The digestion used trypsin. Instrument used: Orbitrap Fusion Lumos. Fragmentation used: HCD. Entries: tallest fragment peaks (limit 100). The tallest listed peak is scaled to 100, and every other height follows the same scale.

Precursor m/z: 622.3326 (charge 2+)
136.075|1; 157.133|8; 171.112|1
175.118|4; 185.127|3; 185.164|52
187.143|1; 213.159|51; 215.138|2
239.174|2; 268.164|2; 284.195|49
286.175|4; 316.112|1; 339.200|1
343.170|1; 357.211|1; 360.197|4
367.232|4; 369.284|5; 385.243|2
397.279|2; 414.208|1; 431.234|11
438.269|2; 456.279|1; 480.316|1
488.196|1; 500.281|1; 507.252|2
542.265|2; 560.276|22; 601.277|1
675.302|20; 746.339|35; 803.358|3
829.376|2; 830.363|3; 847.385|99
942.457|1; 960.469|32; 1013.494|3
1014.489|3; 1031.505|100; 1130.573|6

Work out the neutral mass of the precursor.
With 1.00728 as the proton mass, (m/z − 1.00728) × 2 = 1242.651 Da.

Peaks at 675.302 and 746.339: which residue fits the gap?
The match is alanine (A): gap 71.037, residue mass 71.037.

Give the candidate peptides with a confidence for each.
  IVAITADEAGQR: very strong, 99%

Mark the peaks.
internal-AI-CO = 157.133 | internal-VA = 171.112 | y1 = 175.118 | internal-AI = 185.127 | a2 = 185.164 | internal-IT-CO = 187.143 | b2 = 213.159 | internal-IT = 215.138 | internal-AIT-H2O = 268.164 | b3 = 284.195 | internal-AIT = 286.175 | internal-ADE = 316.112 | y3-NH3 = 343.170 | internal-AITA = 357.211 | y3 = 360.197 | a4 = 369.284 | internal-VAIT = 385.243 | b4 = 397.279 | y4-NH3 = 414.208 | y4 = 431.234 | b5-H2O = 480.316 | y10-H2O^2+ = 507.252 | y5-H2O = 542.265 | y5 = 560.276 | y6 = 675.302 | y7 = 746.339 | y8-H2O = 829.376 | y8-NH3 = 830.363 | y8 = 847.385 | y9-H2O = 942.457 | y9 = 960.469 | y10-H2O = 1013.494 | y10-H2O isotope = 1014.489 | y10 = 1031.505 | y11 = 1130.573

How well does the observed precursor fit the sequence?
m/z (calc) = 622.3357; error = -5.0 ppm.

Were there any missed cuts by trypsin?
No missed cleavages.

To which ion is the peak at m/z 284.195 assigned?
Ion: b3. m/z: 284.195. Corresponds to the first 3 residues (IVA), charge 1+.

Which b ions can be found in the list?
b2, b3 and b4.